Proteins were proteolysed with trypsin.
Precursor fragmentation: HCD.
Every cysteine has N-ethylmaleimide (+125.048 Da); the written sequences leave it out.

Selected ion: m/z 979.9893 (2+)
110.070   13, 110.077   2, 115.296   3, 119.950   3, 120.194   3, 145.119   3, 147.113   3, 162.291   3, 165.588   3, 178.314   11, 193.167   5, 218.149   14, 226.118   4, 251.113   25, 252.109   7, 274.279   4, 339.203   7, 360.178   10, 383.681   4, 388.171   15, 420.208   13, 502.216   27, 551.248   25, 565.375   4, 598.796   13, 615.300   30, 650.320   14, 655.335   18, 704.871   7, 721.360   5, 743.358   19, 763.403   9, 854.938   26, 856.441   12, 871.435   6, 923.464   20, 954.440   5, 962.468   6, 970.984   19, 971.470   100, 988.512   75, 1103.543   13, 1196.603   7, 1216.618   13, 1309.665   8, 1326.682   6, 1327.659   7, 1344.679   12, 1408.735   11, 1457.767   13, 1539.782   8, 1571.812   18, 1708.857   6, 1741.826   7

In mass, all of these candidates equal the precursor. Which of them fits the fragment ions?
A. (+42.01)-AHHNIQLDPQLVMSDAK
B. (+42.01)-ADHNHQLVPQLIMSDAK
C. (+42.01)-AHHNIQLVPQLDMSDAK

A.

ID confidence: very strong
Annotated peaks: {"imm H": 110.070, "y1": 147.113, "y2": 218.149, "PQ internal": 226.118, "b2": 251.113, "HN internal": 252.109, "PQL internal": 339.203, "a3": 360.178, "b3": 388.171, "y4": 420.208, "b4": 502.216, "y5": 551.248, "b10(2+)": 598.796, "b5": 615.300, "y6": 650.320, "b11(2+)": 655.335, "b12(2+)": 704.871, "b6": 743.358, "y7": 763.403, "y15(2+)": 854.938, "b7": 856.441, "y16(2+)": 923.464, "b8-17": 954.440, "prec-18(2+)": 970.984, "b8": 971.470, "y9": 988.512, "y10": 1103.543, "y11": 1216.618, "b11": 1309.665, "y12-18": 1326.682, "y12-17": 1327.659, "y12": 1344.679, "b12": 1408.735, "y13": 1457.767, "b13": 1539.782, "y14": 1571.812, "y15": 1708.857, "b15": 1741.826}